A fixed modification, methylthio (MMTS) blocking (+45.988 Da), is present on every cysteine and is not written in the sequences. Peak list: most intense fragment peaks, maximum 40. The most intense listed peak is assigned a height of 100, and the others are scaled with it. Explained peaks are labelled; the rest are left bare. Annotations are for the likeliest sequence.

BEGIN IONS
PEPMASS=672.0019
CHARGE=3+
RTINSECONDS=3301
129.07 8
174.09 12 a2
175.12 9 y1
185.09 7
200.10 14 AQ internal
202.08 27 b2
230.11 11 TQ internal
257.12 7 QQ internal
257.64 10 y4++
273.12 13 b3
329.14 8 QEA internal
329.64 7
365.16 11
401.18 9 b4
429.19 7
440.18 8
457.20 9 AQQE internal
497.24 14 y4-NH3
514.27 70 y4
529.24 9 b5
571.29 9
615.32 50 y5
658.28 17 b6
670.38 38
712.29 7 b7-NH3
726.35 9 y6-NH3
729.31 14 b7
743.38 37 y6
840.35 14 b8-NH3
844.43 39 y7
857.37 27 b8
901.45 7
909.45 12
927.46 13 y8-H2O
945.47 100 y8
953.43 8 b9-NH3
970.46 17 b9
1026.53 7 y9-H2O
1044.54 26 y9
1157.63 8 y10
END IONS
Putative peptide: NSAQQEAQLVTTQTPQNR 99%
Elemental formula: C81H136N28O32
Calculated monoisotopic mass: 2012.9875 Da
Explained intensity: 84%
Cleavages seen: 14 of 17
Precursor neutral mass: 2012.984 Da
Termini: one end was not made by the enzyme

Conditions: The sample derives from Marchantia polymorpha. Protease used: trypsin. Acquisition details: instrument Orbitrap Exploris 480, fragmentation HCD.